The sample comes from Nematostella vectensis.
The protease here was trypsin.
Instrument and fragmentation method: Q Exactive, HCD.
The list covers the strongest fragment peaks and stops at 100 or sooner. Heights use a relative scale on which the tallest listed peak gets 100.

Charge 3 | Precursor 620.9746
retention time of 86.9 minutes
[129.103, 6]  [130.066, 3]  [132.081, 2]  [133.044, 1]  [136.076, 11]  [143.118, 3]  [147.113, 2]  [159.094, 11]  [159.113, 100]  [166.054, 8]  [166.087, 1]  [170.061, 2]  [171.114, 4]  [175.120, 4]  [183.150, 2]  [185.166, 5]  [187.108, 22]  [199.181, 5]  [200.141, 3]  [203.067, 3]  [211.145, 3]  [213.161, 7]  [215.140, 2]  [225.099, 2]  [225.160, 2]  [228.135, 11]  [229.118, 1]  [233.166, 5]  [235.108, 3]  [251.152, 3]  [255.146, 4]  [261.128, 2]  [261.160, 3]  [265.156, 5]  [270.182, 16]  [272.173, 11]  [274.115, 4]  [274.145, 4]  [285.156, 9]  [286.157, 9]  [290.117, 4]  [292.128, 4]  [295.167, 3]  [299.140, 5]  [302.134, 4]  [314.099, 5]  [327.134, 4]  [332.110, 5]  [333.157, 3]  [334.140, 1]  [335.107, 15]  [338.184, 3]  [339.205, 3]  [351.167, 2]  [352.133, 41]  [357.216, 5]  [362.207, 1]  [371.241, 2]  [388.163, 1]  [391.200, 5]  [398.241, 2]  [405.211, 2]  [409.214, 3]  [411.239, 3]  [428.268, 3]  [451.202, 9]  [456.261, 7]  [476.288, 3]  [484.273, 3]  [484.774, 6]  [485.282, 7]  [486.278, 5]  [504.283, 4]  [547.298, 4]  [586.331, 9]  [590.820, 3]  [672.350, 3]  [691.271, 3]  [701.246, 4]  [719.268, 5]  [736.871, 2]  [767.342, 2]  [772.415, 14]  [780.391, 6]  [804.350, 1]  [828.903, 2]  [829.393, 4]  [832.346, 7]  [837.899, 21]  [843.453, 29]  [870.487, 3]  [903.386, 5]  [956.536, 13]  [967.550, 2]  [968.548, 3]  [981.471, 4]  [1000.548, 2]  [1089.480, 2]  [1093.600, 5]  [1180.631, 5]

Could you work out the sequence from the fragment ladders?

The uncharged mass of the precursor at m/z 620.9746 (3+) is 1859.902 Da.

Beginning at water plus a proton (19.018), read the y ions from the C-terminus:
y1 175.120: +156.102 = R
y2 272.173: +97.053 = P
y3 371.241: +99.068 = V
y4 485.282: +114.041 = N
y5 586.331: +101.049 = T
y6 772.415: +186.084 = W
y7 843.453: +71.038 = A
y8 956.536: +113.083 = L/I
y9 1093.600: +137.064 = H
y10 1180.631: +87.031 = S
From the last y ion up to MH+: 680.28 = residues not identified by this step

b series, reading in from the N-terminus, initial value a proton (1.007):
b2 187.108: +186.101 = a mass that would fit S + V
b3 302.134: +115.026 = D
b? 1089.480: +787.346 = residues not identified by this step

From b 302.134, y 1180.631 and the neutral mass: 379.15 = residues not identified by this step

Partial sequence: [gap 186.101]D[gap 379.15]SHLAWTNVPR. Any L could be I.

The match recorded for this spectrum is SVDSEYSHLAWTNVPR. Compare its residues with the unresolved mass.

186.101 = SV (calculated 186.100)
379.15 = SEY (calculated 379.138)
Calculated mass 1859.880 Da; observed 1859.902 Da.

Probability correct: 0.99
Interpreted peaks:
* 175.120 = y1
* 272.173 = y2
* 371.241 = y3
* 485.282 = y4
* 586.331 = y5
* 772.415 = y6
* 843.453 = y7
* 956.536 = y8
* 1093.600 = y9
* 547.298 = y9(2+)
* 1180.631 = y10
* 590.820 = y10(2+)
* 672.350 = y11(2+)
* 736.871 = y12(2+)
* 780.391 = y13(2+)
* 837.899 = y14(2+)
* 187.108 = b2
* 302.134 = b3
* 1089.480 = b10
* 255.146 = y2-NH3
* 285.156 = y5-NH3(2+)
* 828.903 = y14-H2O(2+)
* 829.393 = y14-NH3(2+)
* 159.113 = a2
* 203.067 = DS internal
* 225.099 = SH internal
* 251.152 = HL internal
* 314.099 = DSE-H2O internal
* 332.110 = DSE internal
* 338.184 = SHL internal
* 388.163 = YSH internal
* 136.076 = imm Y
* 159.094 = imm W